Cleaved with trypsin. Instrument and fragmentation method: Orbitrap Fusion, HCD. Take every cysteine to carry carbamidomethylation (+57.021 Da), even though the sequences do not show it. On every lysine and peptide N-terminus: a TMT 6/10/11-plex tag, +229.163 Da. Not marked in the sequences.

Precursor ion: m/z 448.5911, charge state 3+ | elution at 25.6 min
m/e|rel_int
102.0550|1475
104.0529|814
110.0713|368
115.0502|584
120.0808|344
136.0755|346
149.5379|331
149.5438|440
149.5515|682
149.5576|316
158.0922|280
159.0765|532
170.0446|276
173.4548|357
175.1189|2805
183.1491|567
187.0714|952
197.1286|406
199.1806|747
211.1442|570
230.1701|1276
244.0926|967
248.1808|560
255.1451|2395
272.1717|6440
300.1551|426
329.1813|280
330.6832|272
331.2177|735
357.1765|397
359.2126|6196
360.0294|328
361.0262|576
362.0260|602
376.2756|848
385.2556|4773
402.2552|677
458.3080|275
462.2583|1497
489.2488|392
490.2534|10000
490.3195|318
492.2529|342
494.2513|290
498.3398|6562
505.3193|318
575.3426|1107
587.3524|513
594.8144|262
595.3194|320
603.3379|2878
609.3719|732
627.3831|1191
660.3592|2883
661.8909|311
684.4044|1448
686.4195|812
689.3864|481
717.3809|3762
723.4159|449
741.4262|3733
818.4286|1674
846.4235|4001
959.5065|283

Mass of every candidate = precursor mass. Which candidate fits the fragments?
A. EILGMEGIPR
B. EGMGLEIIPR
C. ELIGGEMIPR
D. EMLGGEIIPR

Answer: D
Matched b and y fragment ions: 5 for A, 9 for B, 5 for C and 14 for D.

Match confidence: near certain
Peak assignments: imm E (102.0550), imm M (104.0529), internal-GG (115.0502), y1-NH3 (158.0922), internal-GE-CO (159.0765), y1 (175.1189), internal-IP-CO (183.1491), internal-GE (187.0714), internal-IP (211.1442), cleaved tag (230.1701), internal-GGE (244.0926), y2-NH3 (255.1451), y2 (272.1717), internal-GEI (300.1551), a1 (331.2177), internal-LGGE (357.1765), b1 (359.2126), y3 (385.2556), a2 (462.2583), b2 (490.2534), y4 (498.3398), a3 (575.3426), b3 (603.3379), y5-H2O (609.3719), y5 (627.3831), b4 (660.3592), y6 (684.4044), a5 (689.3864), b5 (717.3809), y7-H2O (723.4159), y7 (741.4262), a6 (818.4286), b6 (846.4235), b7 (959.5065)